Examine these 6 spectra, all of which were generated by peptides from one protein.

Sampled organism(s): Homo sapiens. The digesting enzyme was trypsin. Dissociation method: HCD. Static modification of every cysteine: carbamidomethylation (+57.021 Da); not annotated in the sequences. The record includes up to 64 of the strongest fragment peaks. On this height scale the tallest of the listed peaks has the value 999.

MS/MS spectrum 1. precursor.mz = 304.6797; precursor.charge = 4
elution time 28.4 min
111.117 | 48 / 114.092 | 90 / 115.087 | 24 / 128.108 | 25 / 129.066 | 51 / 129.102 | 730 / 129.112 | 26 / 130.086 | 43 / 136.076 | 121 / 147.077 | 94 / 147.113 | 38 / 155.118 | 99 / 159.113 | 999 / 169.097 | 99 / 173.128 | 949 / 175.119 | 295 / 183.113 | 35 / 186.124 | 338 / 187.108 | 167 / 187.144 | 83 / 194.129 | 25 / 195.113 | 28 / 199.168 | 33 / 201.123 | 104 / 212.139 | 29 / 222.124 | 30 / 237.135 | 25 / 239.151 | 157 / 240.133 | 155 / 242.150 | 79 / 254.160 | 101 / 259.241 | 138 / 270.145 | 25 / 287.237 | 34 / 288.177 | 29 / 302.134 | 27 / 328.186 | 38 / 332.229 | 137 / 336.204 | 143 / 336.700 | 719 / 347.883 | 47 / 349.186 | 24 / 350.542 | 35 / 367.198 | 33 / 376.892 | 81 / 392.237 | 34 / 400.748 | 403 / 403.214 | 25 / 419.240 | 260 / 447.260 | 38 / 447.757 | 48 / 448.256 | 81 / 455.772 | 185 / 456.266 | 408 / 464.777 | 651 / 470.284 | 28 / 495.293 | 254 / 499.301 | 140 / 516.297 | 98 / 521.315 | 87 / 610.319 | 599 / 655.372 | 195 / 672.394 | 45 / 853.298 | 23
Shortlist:
* SSLQKPRPFR | confident
Fragment matches: 175.119 y1+ +R; 419.240 y3+ +PF; 288.177 y4++ +R; 672.394 y5+ +P; 336.700 y5++; 400.748 y6++ +K; 464.777 y7++ +Q; 521.315 y8++ +L; 347.883 y8+++; 376.892 y9+++ +S; 447.757 b8++; 655.372 y5-NH3+; 328.186 y5-NH3++; 392.237 y6-NH3++; 456.266 y7-NH3++; 270.145 b3-H2O+; 147.077 a2+; 129.112 R immonium

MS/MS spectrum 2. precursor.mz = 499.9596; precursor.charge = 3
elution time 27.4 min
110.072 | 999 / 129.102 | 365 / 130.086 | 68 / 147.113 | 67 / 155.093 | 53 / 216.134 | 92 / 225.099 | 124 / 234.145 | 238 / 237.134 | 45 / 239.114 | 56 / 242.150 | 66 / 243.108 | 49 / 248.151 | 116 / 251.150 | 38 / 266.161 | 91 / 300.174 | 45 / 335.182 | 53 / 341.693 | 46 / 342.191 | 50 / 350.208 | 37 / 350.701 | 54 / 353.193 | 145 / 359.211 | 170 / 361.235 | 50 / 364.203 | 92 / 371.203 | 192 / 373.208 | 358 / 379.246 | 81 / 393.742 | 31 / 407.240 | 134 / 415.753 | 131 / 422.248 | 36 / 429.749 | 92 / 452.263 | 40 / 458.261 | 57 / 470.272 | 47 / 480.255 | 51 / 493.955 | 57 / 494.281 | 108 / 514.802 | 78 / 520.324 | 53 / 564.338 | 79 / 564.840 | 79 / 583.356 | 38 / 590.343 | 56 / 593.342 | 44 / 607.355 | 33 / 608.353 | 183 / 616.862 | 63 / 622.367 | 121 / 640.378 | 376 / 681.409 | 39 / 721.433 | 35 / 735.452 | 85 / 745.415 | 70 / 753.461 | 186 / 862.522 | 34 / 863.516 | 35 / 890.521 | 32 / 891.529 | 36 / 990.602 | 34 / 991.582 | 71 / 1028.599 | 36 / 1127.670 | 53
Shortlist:
* HKLQTHIGLVHSK | confident
Fragment matches: 147.113 y1+ +K; 234.145 y2+ +S; 371.203 y3+ +H; 470.272 y4+ +V; 583.356 y5+ +L; 640.378 y6+ +G; 753.461 y7+ +I; 890.521 y8+ +H; 616.862 y11++ +LQT; 266.161 b2+ +HK; 379.246 b3+ +L; 608.353 b5+ +QT; 745.415 b6+ +H; 373.208 b6++; 429.749 b7++ +I; 458.261 b8++ +G; 1028.599 b9+ +L; 514.802 b9++; 1127.670 b10+ +V; 564.338 b10++; 129.102 y1-H2O+; 130.086 y1-NH3+; 216.134 y2-H2O+; 353.193 y3-H2O+; 452.263 y4-H2O+; 622.367 y6-H2O+; 735.452 y7-H2O+; 248.151 b2-H2O+; 361.235 b3-H2O+; 590.343 b5-H2O+; 364.203 b6-H2O++; 493.955 parent-H2O+++; 494.281 parent-NH3+++; 225.099 int HS; 237.134 int VH; 239.114 int TH; 242.150 int LQ; 251.150 int HI; 407.240 int GLVH; 480.255 int LQTH; 110.072 H immonium; 564.840 b10++ isotope; 891.529 y8+ isotope

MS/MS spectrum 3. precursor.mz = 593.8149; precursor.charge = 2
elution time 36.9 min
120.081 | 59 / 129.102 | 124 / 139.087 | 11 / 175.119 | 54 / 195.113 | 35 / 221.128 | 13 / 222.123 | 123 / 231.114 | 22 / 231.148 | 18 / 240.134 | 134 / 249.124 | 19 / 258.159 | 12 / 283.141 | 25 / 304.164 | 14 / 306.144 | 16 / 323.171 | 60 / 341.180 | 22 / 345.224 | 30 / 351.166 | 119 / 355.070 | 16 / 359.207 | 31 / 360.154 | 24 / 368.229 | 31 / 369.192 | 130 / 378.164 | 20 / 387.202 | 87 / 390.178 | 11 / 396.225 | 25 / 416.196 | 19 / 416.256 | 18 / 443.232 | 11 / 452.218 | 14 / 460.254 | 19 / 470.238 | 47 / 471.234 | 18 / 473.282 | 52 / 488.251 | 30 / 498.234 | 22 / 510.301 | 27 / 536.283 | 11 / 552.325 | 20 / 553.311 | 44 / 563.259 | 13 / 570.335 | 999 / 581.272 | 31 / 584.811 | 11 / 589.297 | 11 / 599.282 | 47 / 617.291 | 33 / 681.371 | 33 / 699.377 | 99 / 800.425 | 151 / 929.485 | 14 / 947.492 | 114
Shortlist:
* (pyro)-QKFTEPGAGLR | confident
Fragment matches: 175.119 y1+ +R; 345.224 y3+ +GL; 416.256 y4+ +A; 473.282 y5+ +G; 570.335 y6+ +P; 699.377 y7+ +E; 800.425 y8+ +T; 947.492 y9+ +F; 240.134 b2+ +(pyro)-QK; 387.202 b3+ +F; 488.251 b4+ +T; 617.291 b5+ +E; 553.311 y6-NH3+; 681.371 y7-H2O+; 929.485 y9-H2O+; 222.123 b2-H2O+; 369.192 b3-H2O+; 470.238 b4-H2O+; 599.282 b5-H2O+; 359.207 a3+; 460.254 a4+; 589.297 a5+; 584.811 parent-H2O++; 221.128 int FT-CO; 231.114 int FT-H2O; 249.124 int FT; 283.141 int PGAG; 360.154 int FTE-H2O; 378.164 int FTE; 396.225 int PGAGL; 120.081 F immonium

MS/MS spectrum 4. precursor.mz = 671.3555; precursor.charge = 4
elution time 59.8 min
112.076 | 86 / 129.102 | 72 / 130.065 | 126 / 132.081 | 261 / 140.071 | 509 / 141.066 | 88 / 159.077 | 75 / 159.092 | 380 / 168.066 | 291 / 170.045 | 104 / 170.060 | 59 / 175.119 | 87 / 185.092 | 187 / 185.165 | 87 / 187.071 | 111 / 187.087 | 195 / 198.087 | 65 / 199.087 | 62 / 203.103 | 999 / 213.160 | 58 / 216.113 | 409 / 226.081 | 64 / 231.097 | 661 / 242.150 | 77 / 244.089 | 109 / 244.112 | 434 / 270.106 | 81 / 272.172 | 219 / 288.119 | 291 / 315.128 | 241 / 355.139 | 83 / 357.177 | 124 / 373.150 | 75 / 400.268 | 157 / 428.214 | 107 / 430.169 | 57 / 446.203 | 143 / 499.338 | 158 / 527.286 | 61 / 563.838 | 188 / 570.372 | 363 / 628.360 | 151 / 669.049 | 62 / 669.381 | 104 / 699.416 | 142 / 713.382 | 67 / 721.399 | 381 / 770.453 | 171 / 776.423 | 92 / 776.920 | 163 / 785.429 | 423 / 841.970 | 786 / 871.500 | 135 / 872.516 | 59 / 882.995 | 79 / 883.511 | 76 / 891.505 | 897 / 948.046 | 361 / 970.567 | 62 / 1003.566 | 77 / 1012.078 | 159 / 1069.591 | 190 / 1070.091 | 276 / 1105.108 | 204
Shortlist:
* TEGWADQIVLQWERVTAEAVKPR | confident
Fragment matches: 175.119 y1+ +R; 272.172 y2+ +P; 400.268 y3+ +K; 499.338 y4+ +V; 570.372 y5+ +A; 699.416 y6+ +E; 770.453 y7+ +A; 871.500 y8+ +T; 970.567 y9+ +V; 563.838 y10++ +R; 628.360 y11++ +E; 721.399 y12++ +W; 785.429 y13++ +Q; 841.970 y14++ +L; 891.505 y15++ +V; 948.046 y16++ +I; 1012.078 y17++ +Q; 1069.591 y18++ +D; 1105.108 y19++ +A; 231.097 b2+ +TE; 288.119 b3+ +G; 776.423 y13-H2O++; 776.920 y13-NH3++; 882.995 y15-NH3++; 1003.566 y17-NH3++; 270.106 b3-H2O+; 203.103 a2+; 159.077 int EG-CO; 185.165 int IV-CO; 187.071 int EG; 213.160 int IV; 242.150 int QI; 315.128 int ADQ; 355.139 int EGW-H2O; 357.177 int DQI; 373.150 int EGW; 428.214 int ADQI; 430.169 int GWAD; 159.092 W immonium; 1070.091 y18++ isotope

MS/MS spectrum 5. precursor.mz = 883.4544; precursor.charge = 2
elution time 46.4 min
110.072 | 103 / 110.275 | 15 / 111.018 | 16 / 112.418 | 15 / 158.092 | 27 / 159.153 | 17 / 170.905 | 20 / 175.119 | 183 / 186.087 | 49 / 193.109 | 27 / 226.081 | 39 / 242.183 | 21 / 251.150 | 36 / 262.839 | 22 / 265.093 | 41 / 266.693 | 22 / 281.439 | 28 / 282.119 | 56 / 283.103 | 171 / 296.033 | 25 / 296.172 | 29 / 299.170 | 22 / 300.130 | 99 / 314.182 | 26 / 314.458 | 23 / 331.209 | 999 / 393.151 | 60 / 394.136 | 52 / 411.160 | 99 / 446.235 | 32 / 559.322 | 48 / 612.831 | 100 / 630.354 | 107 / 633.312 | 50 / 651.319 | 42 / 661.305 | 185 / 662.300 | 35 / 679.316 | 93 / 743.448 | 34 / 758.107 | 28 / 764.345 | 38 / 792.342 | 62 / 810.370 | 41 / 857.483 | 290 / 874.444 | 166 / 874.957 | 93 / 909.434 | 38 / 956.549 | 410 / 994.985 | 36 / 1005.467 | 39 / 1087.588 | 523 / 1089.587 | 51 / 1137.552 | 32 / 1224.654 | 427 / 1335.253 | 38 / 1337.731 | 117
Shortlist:
* ENGQLHMVNLALDGVR | confident
Fragment matches: 175.119 y1+ +R; 331.209 y3+ +GV; 446.235 y4+ +D; 559.322 y5+ +L; 630.354 y6+ +A; 743.448 y7+ +L; 857.483 y8+ +N; 956.549 y9+ +V; 1087.588 y10+ +M; 1224.654 y11+ +H; 612.831 y11++; 1337.731 y12+ +L; 679.316 b6+; 810.370 b7+ +M; 909.434 b8+ +V; 158.092 y1-NH3+; 314.182 y3-NH3+; 226.081 b2-H2O+; 283.103 b3-H2O+; 411.160 b4-H2O+; 661.305 b6-H2O+; 662.300 b6-NH3+; 792.342 b7-H2O+; 1005.467 b9-H2O+; 651.319 a6+; 874.444 parent-H2O++; 186.087 int GQ; 251.150 int LH; 299.170 int GQL; 300.130 int NGQ; 110.072 H immonium

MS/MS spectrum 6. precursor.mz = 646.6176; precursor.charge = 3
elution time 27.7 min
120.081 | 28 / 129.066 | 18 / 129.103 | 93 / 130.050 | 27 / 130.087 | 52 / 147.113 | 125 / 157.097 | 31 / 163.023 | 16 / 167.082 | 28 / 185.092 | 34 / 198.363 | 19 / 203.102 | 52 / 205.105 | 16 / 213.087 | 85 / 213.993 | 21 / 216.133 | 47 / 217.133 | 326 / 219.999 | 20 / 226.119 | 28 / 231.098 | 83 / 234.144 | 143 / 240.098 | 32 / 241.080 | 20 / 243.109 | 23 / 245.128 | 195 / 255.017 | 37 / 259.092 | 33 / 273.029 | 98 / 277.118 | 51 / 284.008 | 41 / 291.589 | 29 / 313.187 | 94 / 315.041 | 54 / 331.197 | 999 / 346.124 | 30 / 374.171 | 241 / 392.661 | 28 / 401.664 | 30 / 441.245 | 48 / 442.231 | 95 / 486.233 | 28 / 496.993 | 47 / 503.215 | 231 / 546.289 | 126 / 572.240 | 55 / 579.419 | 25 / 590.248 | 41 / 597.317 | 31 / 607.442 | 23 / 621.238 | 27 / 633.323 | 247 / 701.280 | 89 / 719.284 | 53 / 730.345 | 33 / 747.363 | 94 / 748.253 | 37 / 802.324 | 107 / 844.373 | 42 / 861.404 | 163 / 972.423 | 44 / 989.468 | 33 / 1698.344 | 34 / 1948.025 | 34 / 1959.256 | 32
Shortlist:
* PFEESETEQNNSSQPSK | confident
Fragment matches: 147.113 y1+ +K; 234.144 y2+ +S; 331.197 y3+ +P; 546.289 y5+ +SQ; 633.323 y6+ +S; 747.363 y7+ +N; 861.404 y8+ +N; 989.468 y9+ +Q; 245.128 b2+ +PF; 374.171 b3+ +E; 503.215 b4+ +E; 590.248 b5+ +S; 719.284 b6+ +E; 129.103 y1-H2O+; 130.087 y1-NH3+; 216.133 y2-H2O+; 313.187 y3-H2O+; 157.097 y3-H2O++; 441.245 y4-H2O+; 442.231 y4-NH3+; 730.345 y7-NH3+; 844.373 y8-NH3+; 972.423 y9-NH3+; 486.233 y9-H2O++; 572.240 b5-H2O+; 701.280 b6-H2O+; 802.324 b7-H2O+; 217.133 a2+; 167.082 int PS-H2O; 185.092 int PS; 203.102 int ET-CO; 213.087 int ET-H2O; 226.119 int QP; 231.098 int ET; 241.080 int EE-H2O; 243.109 int QN; 259.092 int EE; 277.118 int FE; 346.124 int EES; 120.081 F immonium

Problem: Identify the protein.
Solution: Leucine-rich repeat-containing protein 42 (LRRC42, Q9Y546).

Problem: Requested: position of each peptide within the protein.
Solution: ENGQLHMVNLALDGVR (20-35), SSLQKPRPFR (36-45), QKFTEPGAGLR (126-136), HKLQTHIGLVHSK (278-290), TEGWADQIVLQWERVTAEAVKPR (303-325), PFEESETEQNNSSQPSK (395-411).

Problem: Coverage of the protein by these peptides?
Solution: 90 of 428 residues; coverage 21%.